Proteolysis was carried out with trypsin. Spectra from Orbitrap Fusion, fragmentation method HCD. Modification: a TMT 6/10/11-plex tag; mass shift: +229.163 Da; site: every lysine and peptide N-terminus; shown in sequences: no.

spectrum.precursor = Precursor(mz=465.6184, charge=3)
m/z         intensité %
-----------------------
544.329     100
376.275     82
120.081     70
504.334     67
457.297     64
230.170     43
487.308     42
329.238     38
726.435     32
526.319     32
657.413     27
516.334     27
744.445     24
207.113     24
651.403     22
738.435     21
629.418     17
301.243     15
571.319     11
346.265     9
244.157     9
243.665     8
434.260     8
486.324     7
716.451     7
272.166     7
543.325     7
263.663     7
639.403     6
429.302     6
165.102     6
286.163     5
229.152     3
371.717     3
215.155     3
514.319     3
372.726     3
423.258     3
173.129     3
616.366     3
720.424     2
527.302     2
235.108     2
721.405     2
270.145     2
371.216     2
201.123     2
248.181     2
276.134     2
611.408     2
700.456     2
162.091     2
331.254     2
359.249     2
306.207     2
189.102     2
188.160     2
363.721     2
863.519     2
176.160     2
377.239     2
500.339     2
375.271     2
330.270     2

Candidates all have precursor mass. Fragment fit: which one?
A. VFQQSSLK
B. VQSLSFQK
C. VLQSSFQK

B. A count of matched b and y ions gives 2 for A, 9 for B and 7 for C.

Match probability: 0.99
Assigned peaks: y1 376.275, y2 504.334, y3 651.403, y4 738.435, b1 329.238, b2 457.297, b3 544.329, b4 657.413, b5 744.445, y1-NH3 359.249, y2-H2O 486.324, y2-NH3 487.308, y2-NH3++ 244.157, y4-H2O 720.424, y4-NH3 721.405, b3-H2O 526.319, b3-NH3 527.302, b4-H2O 639.403, b5-H2O 726.435, a1 301.243, a2 429.302, a3 516.334, a4 629.418, a5 716.451, int(SL-CO) 173.129, int(SL) 201.123, int(SF-CO) 207.113, int(SF) 235.108, int(FQ) 276.134, F immonium 120.081, intact tag 230.170